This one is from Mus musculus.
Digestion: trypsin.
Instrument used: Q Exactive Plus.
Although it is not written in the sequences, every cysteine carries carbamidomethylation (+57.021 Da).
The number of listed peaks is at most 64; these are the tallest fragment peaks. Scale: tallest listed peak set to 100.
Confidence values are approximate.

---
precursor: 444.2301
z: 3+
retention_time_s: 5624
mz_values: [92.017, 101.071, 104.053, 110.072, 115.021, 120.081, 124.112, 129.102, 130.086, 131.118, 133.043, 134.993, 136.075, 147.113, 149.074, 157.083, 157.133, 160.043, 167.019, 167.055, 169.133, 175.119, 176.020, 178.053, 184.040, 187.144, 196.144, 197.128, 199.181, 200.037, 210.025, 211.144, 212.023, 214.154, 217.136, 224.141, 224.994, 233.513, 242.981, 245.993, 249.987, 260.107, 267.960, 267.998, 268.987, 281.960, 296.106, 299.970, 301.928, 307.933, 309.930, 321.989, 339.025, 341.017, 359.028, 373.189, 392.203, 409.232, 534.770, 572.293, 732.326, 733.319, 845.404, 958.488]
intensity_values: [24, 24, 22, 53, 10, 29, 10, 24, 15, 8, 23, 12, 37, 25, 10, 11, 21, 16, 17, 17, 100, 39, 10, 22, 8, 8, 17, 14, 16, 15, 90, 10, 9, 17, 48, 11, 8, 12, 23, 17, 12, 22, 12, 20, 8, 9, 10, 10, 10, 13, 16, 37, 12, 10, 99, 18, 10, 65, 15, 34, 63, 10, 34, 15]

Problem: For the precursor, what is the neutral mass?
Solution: Neutral mass = 3 × (m/z − 1.00728) = 1329.668 Da.

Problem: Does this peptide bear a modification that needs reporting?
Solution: No, none to report.

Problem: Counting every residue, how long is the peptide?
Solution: Peptide length = 10 residues.

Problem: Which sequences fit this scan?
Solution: LMQLICYPHR
Probability correct: 99%
Alternative assignments: -

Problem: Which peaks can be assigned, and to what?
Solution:
101.071 Q immonium
104.053 M immonium
110.072 H immonium
133.043 C(cam) immonium
136.075 Y immonium
175.119 y1
217.136 a2
373.189 b3
392.203 y3-NH3
409.232 y3
572.293 y4
732.326 y5
845.404 y6
958.488 y7

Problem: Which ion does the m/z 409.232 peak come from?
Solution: The ion at m/z 409.232 is y3, corresponding to the last 3 residues (PHR), charge 1+.

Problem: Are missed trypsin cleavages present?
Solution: None.

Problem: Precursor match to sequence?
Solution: From the calculated m/z, 444.2301, an error of -0.1 ppm follows.